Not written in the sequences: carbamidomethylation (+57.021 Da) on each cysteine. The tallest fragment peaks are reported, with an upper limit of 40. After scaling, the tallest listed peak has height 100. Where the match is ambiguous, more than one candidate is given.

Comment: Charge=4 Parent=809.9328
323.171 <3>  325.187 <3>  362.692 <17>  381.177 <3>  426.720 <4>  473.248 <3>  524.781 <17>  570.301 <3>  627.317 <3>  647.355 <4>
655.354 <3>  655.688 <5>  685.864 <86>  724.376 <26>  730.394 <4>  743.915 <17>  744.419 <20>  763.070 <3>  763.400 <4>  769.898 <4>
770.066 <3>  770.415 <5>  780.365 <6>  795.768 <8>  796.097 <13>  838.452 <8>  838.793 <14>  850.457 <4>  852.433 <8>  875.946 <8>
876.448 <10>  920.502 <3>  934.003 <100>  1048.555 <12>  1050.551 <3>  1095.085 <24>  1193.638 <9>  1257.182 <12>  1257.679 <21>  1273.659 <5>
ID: RANSVQAARPAPAPVPS[+27.9949]PAPPQPVQPGPPGGSR
Confidence in the match: toss-up
Observed mass: 3235.702 Da
Ion assignments:
323.171	internal PPQ
325.187	internal QPV
362.692	y8++
381.177	internal PS[+27.9949]PA
426.720	y9++
473.248	y5
524.781	y11++
570.301	y6
627.317	y7
647.355	internal PPQPVQ
655.354	b20+++
655.688	b20+++ isotope
685.864	y14++
724.376	y8
730.394	b22+++
743.915	b15++
744.419	b15++ isotope
795.768	b24+++
796.097	b24+++ isotope
838.452	b25+++
838.793	b25+++ isotope
852.433	y9
875.946	y18++
876.448	y18++ isotope
934.003	b19++
1048.555	y11
1095.085	b22++
1257.182	b25++
1257.679	b25++ isotope
1273.659	y13

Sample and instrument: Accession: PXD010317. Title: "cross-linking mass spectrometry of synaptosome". Sampled organism(s): Mus musculus. Experimental condition: run type: fraction series; strain: C57BL/6; material: cerebellum; extract: synaptosome fraction; treatment: DSSO cross-linking; fraction: SCX fraction 17. Digestion enzyme: trypsin. Instrument: LTQ Orbitrap Elite (fragmentation by CID).